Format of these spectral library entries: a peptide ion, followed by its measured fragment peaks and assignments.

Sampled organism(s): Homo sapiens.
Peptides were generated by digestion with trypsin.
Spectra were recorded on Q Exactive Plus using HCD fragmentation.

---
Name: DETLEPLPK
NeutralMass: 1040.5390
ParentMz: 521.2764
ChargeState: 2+
mz: [102.055, 104.053, 110.071, 119.049, 120.081, 129.102, 130.086, 136.076, 143.118, 147.113, 158.092, 166.086, 173.128, 175.119, 181.060, 183.112, 183.149, 185.055, 185.164, 187.144, 197.128, 199.071, 199.107, 199.180, 201.123, 207.112, 211.143, 215.139, 217.082, 223.108, 226.155, 227.102, 229.118, 235.107, 243.132, 244.165, 245.077, 259.091, 261.156, 282.144, 294.144, 294.181, 300.154, 304.162, 305.184, 328.112, 346.123, 356.146, 442.302, 454.302, 543.325, 565.337, 583.344, 620.307, 686.334, 689.358, 696.432, 789.431, 797.476, 799.361, 802.441, 803.442, 829.467, 940.500]
intensity: [346, 69, 363, 69, 483, 583, 149, 1000, 79, 274, 72, 316, 157, 279, 141, 99, 73, 98, 147, 125, 87, 77, 89, 81, 336, 309, 64, 221, 429, 215, 109, 150, 185, 107, 97, 520, 256, 72, 248, 130, 124, 107, 71, 104, 80, 102, 68, 94, 85, 270, 76, 114, 98, 109, 125, 261, 106, 82, 182, 88, 153, 156, 66, 89]
assignment: ["Imm-E", null, null, null, null, "y1-H2O", "y1-NH3", null, null, "y1", null, null, null, null, null, null, null, null, null, null, null, null, null, null, null, null, null, null, "a2", null, "y2-H2O", null, null, null, null, "y2", "b2", null, null, null, null, null, null, null, null, "b3-H2O", "b3", null, null, "y4", null, "y5-H2O", "y5", null, null, null, "y6", null, "y7", null, null, null, null, null]
Estimated probability: 99%

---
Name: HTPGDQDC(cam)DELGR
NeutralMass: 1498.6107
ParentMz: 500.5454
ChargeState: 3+
mz: [101.071, 102.055, 110.071, 112.087, 115.087, 120.081, 129.102, 130.086, 136.076, 143.081, 147.113, 157.097, 157.133, 166.061, 175.119, 181.097, 185.092, 191.084, 194.056, 196.108, 197.128, 199.072, 199.108, 209.092, 215.139, 226.118, 232.140, 239.114, 240.135, 246.156, 258.144, 262.151, 288.203, 345.225, 355.199, 393.186, 422.168, 451.236, 456.259, 459.265, 459.766, 468.225, 472.250, 474.268, 481.835, 490.203, 505.239, 508.214, 545.254, 559.282, 583.358, 589.282, 609.251, 633.297, 643.361, 644.365, 674.310, 676.310, 692.323, 749.323, 756.318, 760.383, 772.405, 773.363]
intensity: [83, 155, 223, 62, 62, 125, 1000, 134, 125, 208, 196, 149, 93, 80, 286, 117, 74, 65, 200, 104, 80, 59, 85, 142, 96, 141, 138, 159, 76, 94, 63, 69, 148, 105, 75, 63, 59, 126, 59, 100, 154, 93, 68, 120, 122, 91, 70, 103, 69, 140, 69, 361, 85, 89, 111, 124, 161, 77, 141, 97, 122, 89, 68, 233]
assignment: ["Imm-Q", "Imm-E", "Imm-H", "Imm-R-NH3", null, null, null, null, null, null, null, null, null, null, "y1", null, null, null, null, null, null, null, null, null, null, null, "y2", "b2", null, null, null, null, null, "y3", null, "b4", null, null, "y4-H2O", null, null, null, null, "y4", null, "b5-H2O", null, "b5", null, null, null, null, null, null, null, null, null, null, null, "y6", null, null, null, null]
Estimated probability: 99%

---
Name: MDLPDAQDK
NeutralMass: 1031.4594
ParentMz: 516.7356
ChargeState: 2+
mz: [101.071, 102.055, 104.053, 110.072, 120.081, 129.102, 130.086, 133.061, 136.076, 147.113, 155.081, 159.076, 169.133, 171.113, 173.092, 173.128, 174.058, 175.119, 197.128, 199.108, 199.181, 201.069, 201.087, 201.123, 213.087, 215.139, 219.079, 226.118, 247.074, 249.123, 258.109, 258.144, 260.196, 262.139, 284.124, 314.170, 337.161, 372.187, 373.172, 378.697, 412.182, 418.225, 420.208, 461.235, 466.248, 491.244, 527.209, 576.259, 604.291, 632.335, 638.316, 647.328, 659.334, 673.315, 675.328, 717.381, 718.382, 745.421, 756.400, 760.420, 786.399, 831.469, 834.432, 901.425]
intensity: [87, 255, 422, 202, 263, 779, 296, 80, 225, 481, 151, 85, 109, 394, 352, 114, 110, 511, 111, 117, 98, 177, 498, 160, 111, 136, 311, 88, 926, 90, 102, 117, 163, 182, 115, 88, 281, 80, 84, 177, 156, 94, 100, 342, 113, 85, 206, 204, 232, 133, 153, 98, 175, 1000, 195, 159, 217, 105, 107, 102, 154, 151, 314, 148]
assignment: ["Imm-Q", null, "Imm-M", null, null, "y1-H2O", "y1-NH3", null, null, "y1", null, null, null, null, null, null, null, null, null, null, null, null, null, null, null, null, "a2", null, "b2", null, null, null, null, "y2", "int. PDA", null, "y6++", "y3-H2O", "y3-NH3", null, "int. PDAQ", null, null, "y4", null, null, "int. PDAQD", "y5", null, null, null, null, null, "y6", null, null, null, null, null, null, "y7", null, null, "y8"]
Estimated probability: 99%

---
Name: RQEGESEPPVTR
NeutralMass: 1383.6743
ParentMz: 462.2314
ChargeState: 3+
mz: [101.071, 102.055, 110.071, 112.087, 115.087, 116.071, 120.081, 129.102, 130.050, 130.086, 136.076, 141.102, 143.081, 147.112, 155.118, 158.092, 159.076, 169.097, 169.133, 171.077, 173.128, 175.119, 185.092, 187.071, 189.087, 199.071, 200.139, 201.123, 210.123, 213.087, 217.081, 226.118, 228.134, 236.647, 240.134, 258.144, 272.172, 283.177, 285.173, 311.170, 375.235, 404.189, 414.206, 426.234, 443.261, 471.229, 472.288, 494.199, 541.297, 569.340, 572.280, 579.775, 600.273, 612.337, 625.802, 639.304, 659.310, 669.295, 683.372, 687.302, 754.407, 788.352, 816.347, 1061.480]
intensity: [136, 649, 259, 97, 157, 91, 89, 952, 147, 194, 373, 436, 103, 301, 79, 95, 83, 500, 85, 88, 88, 574, 84, 83, 92, 207, 82, 102, 138, 143, 130, 155, 142, 200, 347, 86, 193, 83, 761, 150, 109, 166, 178, 250, 156, 184, 931, 135, 667, 1000, 141, 134, 374, 196, 82, 84, 109, 340, 292, 220, 331, 390, 402, 82]
assignment: ["Imm-Q", "Imm-E", null, "Imm-R-NH3", null, null, null, null, null, null, null, null, null, null, null, "y1-NH3", null, null, null, null, null, "y1", null, null, null, null, null, null, null, null, null, null, "y4-NH3++", "y4++", null, null, null, null, "y5++", null, "y3", null, "b3", null, null, "b4", "y4", null, null, "y5", "a5", null, "b5", null, null, null, "a6", "b6-H2O", null, "b6", null, "a7", "b7", null]
Estimated probability: 99%

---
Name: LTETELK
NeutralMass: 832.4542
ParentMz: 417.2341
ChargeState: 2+
mz: [100.076, 102.055, 110.071, 120.081, 125.107, 129.102, 130.086, 136.076, 142.122, 147.113, 152.107, 155.081, 157.097, 158.091, 159.113, 169.133, 171.112, 175.119, 185.092, 187.144, 197.128, 203.102, 207.113, 212.103, 213.087, 215.139, 231.097, 235.107, 242.185, 243.133, 248.160, 258.144, 260.197, 272.160, 276.155, 288.203, 297.192, 322.187, 324.116, 342.129, 360.138, 371.228, 373.676, 382.206, 389.241, 399.236, 400.218, 425.165, 437.213, 443.177, 446.263, 461.187, 490.287, 543.313, 552.240, 600.334, 601.325, 619.328, 647.336, 649.292, 702.369, 720.376, 730.363, 763.394]
intensity: [107, 119, 96, 90, 79, 443, 250, 983, 227, 405, 147, 68, 567, 112, 336, 62, 62, 1000, 187, 368, 153, 64, 756, 99, 138, 238, 230, 101, 84, 116, 170, 111, 424, 74, 127, 120, 147, 635, 81, 140, 142, 109, 80, 89, 116, 90, 84, 73, 151, 131, 76, 105, 248, 160, 64, 683, 244, 342, 214, 649, 66, 586, 70, 66]
assignment: [null, "Imm-E", null, null, null, "y1-H2O", "y1-NH3", null, null, "y1", null, null, null, null, null, null, null, null, null, "a2", "b2-H2O", null, null, null, null, "b2", null, null, "y2-H2O", null, null, null, "y2", null, null, null, null, null, null, "int. ETE-H2O", "int. ETE", "y3-H2O", null, null, "y3", null, null, null, null, null, null, "int. TETE", "y4", null, null, null, null, "y5", null, null, "y6-H2O", "y6", null, null]
Estimated probability: 99%